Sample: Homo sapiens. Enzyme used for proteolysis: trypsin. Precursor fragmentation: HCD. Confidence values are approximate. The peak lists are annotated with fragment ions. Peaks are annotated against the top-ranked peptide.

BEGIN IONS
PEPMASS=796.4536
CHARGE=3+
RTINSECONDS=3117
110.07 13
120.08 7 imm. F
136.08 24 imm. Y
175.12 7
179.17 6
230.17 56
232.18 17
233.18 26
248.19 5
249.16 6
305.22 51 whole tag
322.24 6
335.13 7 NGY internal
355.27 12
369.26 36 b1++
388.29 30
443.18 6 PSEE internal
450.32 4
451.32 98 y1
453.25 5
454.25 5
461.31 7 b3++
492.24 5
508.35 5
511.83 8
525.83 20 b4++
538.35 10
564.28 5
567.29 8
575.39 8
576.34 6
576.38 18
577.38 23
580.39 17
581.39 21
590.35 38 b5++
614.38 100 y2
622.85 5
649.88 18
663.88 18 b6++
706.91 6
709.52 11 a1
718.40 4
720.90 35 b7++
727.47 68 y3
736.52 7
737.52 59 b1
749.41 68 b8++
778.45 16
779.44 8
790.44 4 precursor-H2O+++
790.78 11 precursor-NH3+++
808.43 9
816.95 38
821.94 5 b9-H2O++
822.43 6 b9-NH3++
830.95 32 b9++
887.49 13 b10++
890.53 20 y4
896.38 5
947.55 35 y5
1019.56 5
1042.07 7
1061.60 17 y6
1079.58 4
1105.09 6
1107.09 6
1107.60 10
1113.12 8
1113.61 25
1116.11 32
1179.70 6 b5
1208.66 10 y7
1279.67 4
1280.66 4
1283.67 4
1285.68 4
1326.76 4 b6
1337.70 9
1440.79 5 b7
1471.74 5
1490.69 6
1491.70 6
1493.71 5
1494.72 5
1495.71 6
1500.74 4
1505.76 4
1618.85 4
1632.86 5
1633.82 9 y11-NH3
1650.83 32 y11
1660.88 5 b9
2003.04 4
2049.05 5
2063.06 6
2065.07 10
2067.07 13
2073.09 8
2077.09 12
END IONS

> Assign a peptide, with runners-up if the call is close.
  (tmtpro)-K(tmtpro)PSEEFNGYLYK(tmtpro), probability 0.99

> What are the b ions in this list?
b1, b3, b4, b5, b6, b7, b8, b9 and b10.

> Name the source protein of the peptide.
StAR-related lipid transfer protein 4 (STARD4, Q96DR4), residues 43 to 54.

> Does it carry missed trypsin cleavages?
No missed cleavages.

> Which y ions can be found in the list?
y1, y2, y3, y4, y5, y6, y7 and y11.